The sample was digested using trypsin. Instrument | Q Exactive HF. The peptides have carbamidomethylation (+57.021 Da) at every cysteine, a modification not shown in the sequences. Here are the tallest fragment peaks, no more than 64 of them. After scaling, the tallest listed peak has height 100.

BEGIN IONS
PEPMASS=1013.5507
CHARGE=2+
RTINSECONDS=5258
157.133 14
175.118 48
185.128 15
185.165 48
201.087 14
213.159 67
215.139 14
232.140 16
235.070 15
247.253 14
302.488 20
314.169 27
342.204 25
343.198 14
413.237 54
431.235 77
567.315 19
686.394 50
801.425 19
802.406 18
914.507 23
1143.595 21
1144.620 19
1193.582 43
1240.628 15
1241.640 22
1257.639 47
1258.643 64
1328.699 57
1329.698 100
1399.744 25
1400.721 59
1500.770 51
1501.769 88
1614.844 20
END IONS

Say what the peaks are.
y15 M+1 at 1501.769, y4 at 431.235, b2 at 213.159, y12 M+1 at 1258.643, y13 at 1328.699, b4 at 413.237, y15 at 1500.770, y7 at 686.394, y1 at 175.118, a2 at 185.165, y12 at 1257.639, int. LEA at 314.169, b3 at 342.204, y14 at 1399.744, y9 at 914.507, y12-NH3 M+1 at 1241.640, y11 at 1143.595, y8 at 801.425, y2 at 232.140, int. AL at 185.128, y12-NH3 at 1240.628, int. LT at 215.139, int. AL-CO at 157.133, int. EA at 201.087, int. TQI at 343.198

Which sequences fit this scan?
VLEALTAANTQIDAAIAQGR - 0.99

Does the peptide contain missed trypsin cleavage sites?
None were missed.